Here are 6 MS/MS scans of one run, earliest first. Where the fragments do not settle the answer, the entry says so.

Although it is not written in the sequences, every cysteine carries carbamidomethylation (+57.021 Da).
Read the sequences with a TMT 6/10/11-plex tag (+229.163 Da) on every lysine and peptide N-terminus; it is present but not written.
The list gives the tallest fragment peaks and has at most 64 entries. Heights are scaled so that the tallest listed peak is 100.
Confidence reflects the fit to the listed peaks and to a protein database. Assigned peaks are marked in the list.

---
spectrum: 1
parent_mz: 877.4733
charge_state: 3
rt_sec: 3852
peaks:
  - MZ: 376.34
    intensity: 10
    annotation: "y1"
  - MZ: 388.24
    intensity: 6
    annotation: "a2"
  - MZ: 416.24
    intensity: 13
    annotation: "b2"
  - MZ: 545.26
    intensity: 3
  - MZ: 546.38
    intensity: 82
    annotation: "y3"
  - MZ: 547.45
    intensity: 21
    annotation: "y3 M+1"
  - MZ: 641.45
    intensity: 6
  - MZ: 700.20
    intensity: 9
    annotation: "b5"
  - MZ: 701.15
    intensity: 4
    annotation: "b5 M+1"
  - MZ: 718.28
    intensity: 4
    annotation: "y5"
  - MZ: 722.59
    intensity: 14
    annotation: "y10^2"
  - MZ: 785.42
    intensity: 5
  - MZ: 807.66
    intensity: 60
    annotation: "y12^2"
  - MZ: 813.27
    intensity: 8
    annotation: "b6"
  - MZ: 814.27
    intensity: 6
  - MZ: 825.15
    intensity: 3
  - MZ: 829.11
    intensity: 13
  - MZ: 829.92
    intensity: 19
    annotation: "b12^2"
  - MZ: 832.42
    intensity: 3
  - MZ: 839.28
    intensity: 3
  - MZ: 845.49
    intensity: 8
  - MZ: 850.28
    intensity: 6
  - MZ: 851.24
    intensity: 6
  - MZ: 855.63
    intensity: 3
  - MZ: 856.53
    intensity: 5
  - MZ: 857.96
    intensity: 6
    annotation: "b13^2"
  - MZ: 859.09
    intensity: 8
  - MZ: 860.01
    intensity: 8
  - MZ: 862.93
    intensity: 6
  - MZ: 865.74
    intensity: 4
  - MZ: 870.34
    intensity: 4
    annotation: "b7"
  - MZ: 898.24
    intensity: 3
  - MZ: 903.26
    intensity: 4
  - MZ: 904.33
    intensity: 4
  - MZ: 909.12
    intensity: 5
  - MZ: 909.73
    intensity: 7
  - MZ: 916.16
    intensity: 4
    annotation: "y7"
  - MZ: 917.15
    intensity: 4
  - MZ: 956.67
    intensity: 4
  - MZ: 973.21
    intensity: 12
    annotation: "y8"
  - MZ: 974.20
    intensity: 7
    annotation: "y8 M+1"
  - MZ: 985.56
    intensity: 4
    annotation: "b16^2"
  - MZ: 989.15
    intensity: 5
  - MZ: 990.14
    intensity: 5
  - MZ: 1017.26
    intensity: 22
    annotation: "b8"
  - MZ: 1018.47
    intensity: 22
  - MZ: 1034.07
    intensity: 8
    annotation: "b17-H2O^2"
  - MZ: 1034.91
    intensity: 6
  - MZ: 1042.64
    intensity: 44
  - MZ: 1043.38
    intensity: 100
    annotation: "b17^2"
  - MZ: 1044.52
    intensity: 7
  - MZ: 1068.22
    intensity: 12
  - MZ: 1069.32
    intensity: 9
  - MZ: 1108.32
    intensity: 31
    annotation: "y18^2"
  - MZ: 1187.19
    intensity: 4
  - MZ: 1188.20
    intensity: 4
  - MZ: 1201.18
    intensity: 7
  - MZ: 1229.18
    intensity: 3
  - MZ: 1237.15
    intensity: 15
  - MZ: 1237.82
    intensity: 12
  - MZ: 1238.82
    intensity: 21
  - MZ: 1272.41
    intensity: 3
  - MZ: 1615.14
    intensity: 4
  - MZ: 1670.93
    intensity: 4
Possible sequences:
1. GEP(ox)GNIGFP(ox)GP(ox)KGPTGDP(ox)GK: 0.70
2. none of these: 0.30

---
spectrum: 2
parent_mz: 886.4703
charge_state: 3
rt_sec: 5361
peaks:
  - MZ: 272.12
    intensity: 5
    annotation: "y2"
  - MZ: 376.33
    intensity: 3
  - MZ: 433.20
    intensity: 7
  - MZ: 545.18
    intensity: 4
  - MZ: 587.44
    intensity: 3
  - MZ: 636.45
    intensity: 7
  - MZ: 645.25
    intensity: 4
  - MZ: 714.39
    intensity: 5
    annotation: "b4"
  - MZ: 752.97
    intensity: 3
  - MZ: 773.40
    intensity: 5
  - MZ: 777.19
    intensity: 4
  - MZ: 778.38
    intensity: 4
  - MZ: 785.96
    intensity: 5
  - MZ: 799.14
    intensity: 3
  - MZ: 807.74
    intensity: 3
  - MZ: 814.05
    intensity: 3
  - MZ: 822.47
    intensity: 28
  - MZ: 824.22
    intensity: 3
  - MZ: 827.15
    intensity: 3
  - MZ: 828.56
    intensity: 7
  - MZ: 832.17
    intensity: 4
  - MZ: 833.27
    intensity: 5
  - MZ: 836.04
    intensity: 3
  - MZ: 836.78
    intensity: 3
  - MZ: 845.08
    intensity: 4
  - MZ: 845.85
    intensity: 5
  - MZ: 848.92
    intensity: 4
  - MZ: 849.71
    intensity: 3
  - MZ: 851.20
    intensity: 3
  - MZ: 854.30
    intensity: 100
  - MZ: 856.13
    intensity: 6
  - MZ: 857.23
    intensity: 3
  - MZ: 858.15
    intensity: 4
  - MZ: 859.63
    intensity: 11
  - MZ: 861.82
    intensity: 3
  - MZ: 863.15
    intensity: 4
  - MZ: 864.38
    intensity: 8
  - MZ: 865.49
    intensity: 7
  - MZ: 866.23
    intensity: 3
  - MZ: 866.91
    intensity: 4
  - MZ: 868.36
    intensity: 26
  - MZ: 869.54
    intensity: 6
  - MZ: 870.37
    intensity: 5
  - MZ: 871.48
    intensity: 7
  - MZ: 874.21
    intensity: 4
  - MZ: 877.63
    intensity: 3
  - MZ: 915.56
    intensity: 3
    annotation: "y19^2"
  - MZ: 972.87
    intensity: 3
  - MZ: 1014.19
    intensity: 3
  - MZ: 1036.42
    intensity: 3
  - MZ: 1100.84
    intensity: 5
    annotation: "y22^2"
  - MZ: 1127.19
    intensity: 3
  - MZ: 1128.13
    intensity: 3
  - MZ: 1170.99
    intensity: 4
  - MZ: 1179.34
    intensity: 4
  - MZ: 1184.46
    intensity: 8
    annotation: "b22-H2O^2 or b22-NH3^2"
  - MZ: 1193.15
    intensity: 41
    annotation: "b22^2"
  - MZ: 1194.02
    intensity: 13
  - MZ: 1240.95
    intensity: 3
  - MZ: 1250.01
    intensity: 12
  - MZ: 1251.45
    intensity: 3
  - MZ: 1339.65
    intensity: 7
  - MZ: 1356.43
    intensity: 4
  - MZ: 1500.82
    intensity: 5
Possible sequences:
1. NLEQLGGTVTNPGGSGTSSRLEPR at M+1: 0.75
2. none of these: 0.25

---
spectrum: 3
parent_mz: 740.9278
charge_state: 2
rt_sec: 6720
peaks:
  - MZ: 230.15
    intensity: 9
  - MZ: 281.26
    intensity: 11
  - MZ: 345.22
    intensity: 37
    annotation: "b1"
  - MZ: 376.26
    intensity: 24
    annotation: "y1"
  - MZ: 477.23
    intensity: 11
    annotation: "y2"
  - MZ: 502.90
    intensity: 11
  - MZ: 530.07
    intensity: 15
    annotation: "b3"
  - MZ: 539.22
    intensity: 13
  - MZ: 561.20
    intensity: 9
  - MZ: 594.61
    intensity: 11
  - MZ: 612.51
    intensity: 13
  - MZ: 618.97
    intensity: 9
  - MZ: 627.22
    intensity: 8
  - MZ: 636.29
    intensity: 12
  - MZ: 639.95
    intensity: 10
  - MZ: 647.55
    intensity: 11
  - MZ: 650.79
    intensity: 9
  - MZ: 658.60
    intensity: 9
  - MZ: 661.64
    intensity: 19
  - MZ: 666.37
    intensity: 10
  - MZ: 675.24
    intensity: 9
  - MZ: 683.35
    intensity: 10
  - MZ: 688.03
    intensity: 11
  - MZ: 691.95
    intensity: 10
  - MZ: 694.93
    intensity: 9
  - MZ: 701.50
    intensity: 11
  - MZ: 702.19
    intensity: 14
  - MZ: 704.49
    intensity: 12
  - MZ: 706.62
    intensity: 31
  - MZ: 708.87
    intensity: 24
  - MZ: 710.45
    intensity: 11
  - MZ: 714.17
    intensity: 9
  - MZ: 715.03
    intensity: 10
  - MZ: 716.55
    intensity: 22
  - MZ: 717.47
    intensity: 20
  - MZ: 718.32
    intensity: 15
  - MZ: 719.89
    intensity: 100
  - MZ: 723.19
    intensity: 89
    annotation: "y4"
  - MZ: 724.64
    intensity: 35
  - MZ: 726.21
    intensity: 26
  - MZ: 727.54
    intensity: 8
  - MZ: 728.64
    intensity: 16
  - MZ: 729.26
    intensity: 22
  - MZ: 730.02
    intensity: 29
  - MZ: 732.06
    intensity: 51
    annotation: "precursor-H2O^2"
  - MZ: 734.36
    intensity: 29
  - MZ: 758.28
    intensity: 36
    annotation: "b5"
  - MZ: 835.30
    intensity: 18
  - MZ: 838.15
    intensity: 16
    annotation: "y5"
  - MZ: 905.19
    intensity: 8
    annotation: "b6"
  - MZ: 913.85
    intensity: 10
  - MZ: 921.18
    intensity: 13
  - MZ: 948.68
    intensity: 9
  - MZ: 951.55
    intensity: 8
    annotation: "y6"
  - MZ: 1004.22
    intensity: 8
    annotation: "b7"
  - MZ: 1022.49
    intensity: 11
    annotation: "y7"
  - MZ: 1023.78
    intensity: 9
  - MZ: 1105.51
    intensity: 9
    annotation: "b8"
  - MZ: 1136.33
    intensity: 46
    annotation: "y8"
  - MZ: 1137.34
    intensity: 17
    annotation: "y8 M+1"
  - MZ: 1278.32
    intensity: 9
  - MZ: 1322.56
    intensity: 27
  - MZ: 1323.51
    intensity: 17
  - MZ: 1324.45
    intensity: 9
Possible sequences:
1. N(deam)NALDFVTK: 0.85
2. NN(deam)ALDFVTK: 0.10
Localization is not certain.

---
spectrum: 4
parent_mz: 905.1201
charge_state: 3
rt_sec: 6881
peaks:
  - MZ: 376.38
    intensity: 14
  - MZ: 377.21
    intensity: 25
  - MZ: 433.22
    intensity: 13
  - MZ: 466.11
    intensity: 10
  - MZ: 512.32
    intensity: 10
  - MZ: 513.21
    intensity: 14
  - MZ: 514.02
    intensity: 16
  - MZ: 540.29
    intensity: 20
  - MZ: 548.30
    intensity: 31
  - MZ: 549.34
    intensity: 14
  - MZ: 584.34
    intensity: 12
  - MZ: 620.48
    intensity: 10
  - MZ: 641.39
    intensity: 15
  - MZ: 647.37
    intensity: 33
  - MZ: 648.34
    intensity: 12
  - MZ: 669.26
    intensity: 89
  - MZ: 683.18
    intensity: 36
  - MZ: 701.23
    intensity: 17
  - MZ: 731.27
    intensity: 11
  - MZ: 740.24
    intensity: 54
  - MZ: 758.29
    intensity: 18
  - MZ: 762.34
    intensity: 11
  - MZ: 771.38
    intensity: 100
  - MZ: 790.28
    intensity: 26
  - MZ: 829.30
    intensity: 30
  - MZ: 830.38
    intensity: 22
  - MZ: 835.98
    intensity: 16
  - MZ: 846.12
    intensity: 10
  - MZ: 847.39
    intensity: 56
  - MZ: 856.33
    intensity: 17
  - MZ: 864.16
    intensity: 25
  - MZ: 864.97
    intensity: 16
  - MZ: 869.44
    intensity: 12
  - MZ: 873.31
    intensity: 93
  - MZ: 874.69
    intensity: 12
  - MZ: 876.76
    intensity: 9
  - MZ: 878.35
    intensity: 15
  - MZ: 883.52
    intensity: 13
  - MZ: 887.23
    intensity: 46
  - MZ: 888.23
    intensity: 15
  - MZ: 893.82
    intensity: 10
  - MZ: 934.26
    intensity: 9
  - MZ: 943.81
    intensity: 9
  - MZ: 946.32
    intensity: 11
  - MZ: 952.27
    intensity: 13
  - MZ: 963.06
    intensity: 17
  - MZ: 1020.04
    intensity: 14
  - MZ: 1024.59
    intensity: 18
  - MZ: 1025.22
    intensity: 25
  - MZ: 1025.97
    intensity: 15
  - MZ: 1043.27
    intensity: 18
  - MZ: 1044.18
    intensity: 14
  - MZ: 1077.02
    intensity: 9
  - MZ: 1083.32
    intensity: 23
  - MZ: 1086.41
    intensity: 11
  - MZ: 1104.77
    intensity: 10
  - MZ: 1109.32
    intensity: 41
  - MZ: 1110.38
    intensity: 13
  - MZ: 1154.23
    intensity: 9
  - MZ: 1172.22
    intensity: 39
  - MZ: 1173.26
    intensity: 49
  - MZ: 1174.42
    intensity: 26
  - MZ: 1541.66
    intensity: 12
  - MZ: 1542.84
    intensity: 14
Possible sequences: unidentified

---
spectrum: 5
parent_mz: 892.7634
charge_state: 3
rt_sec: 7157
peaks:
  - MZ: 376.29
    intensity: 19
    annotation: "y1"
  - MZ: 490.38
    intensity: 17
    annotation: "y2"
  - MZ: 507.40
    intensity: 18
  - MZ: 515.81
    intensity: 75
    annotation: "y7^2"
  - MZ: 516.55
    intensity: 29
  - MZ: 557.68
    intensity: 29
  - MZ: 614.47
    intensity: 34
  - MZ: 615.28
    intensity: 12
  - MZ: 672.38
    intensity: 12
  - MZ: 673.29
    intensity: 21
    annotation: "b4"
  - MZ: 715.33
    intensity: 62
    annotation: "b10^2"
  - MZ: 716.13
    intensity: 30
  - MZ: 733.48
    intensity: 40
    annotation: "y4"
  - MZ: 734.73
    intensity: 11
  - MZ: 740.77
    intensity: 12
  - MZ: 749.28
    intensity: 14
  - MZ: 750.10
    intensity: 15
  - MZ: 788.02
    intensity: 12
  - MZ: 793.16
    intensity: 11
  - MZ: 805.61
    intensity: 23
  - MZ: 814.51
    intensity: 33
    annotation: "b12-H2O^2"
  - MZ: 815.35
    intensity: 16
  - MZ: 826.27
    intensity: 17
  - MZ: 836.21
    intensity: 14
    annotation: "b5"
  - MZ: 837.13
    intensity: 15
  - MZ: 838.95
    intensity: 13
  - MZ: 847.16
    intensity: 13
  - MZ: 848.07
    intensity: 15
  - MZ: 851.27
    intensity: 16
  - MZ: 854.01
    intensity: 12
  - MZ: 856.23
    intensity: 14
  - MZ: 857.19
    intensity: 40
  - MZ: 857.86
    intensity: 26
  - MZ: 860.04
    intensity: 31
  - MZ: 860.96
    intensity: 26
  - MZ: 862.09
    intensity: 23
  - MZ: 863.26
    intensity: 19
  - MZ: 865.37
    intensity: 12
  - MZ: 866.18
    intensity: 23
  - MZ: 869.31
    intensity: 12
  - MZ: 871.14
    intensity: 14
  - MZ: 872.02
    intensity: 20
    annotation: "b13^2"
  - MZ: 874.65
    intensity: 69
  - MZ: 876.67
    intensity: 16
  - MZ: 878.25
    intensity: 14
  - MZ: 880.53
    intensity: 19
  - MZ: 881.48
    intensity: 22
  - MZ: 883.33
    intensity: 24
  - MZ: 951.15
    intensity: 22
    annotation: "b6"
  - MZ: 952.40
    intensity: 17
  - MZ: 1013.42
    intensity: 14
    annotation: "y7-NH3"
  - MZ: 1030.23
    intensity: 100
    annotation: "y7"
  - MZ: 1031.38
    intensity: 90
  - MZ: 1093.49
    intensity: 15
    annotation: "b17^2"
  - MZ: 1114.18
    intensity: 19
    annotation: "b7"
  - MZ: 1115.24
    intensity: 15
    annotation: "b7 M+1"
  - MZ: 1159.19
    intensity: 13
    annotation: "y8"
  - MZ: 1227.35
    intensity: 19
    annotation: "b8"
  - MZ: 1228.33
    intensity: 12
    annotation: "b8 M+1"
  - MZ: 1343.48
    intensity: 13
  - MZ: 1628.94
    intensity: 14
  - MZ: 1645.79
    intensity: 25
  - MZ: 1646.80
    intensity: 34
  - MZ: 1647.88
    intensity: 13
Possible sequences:
1. SENIYDYLDSSEPAENENK at M+1: 0.99

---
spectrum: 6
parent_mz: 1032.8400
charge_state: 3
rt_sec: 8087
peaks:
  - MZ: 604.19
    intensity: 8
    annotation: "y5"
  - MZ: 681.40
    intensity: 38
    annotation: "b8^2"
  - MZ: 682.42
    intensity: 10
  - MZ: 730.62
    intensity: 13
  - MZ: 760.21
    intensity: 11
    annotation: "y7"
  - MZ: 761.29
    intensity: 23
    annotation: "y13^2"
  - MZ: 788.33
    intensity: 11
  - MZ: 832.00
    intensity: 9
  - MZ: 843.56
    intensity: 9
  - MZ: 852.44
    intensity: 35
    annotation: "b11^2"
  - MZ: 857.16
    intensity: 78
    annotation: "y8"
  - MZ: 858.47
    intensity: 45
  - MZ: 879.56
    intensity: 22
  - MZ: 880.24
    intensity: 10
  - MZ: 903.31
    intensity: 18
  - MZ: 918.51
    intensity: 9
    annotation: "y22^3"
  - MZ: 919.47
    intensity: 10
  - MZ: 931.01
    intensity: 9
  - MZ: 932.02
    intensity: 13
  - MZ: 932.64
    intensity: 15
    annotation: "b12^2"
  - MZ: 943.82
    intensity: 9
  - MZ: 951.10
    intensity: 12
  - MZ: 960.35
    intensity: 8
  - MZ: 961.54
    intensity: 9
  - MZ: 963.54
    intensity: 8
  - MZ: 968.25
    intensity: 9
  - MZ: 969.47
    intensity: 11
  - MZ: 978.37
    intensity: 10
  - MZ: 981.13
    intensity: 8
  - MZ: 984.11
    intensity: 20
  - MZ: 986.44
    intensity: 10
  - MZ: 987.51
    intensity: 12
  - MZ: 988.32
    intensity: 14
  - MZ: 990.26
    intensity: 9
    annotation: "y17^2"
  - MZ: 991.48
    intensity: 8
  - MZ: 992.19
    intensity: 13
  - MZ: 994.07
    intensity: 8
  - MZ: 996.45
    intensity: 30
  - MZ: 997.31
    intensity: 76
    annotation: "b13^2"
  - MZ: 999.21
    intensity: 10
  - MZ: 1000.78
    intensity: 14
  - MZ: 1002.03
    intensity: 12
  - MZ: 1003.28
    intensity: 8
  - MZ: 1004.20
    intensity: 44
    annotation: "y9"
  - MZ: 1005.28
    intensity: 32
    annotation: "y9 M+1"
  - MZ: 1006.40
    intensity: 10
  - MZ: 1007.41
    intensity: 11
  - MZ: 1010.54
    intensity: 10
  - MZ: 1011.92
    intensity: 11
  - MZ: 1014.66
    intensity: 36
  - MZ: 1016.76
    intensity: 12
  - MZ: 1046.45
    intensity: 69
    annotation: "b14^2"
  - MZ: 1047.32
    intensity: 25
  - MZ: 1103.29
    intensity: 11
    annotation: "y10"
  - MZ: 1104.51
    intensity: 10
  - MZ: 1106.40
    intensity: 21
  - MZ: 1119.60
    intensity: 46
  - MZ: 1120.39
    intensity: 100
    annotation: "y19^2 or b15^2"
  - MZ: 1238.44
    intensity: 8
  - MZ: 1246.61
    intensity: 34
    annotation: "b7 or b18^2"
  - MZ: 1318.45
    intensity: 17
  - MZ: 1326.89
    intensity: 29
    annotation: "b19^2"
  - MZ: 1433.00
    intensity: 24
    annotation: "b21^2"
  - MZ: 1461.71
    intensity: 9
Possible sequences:
1. IKGVTCEDVNECEVFPGVCPN(deam)GR at M+1: 0.90

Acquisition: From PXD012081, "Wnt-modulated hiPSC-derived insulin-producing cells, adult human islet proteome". The sample material stems from Homo sapiens. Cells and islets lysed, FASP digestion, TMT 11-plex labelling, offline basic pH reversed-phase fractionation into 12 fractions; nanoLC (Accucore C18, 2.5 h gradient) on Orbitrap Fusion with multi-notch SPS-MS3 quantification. Enzyme: trypsin. The instrument was Orbitrap Fusion, and the fragmentation method was CID. Expect fragment mass errors of up to 0.5 m/z.